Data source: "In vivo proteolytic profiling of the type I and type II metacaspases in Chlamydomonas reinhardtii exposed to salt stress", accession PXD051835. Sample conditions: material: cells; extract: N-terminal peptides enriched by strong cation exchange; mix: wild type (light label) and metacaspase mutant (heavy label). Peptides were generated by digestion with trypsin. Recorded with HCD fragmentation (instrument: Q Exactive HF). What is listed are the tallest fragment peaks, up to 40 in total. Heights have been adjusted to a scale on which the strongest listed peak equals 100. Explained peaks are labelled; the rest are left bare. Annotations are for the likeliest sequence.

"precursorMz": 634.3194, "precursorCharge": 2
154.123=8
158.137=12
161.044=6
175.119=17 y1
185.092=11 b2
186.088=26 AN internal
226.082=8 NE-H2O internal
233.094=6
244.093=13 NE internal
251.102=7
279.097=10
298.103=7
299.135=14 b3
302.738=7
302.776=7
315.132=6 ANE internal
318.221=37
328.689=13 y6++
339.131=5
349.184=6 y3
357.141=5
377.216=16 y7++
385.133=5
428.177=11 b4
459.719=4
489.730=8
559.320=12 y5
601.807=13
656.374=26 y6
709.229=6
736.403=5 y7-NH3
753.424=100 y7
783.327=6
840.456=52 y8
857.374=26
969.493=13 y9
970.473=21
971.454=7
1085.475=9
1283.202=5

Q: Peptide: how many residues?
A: Length: 12 residues.

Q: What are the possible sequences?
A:
  (ac)-AANESPPPLSSR | 99%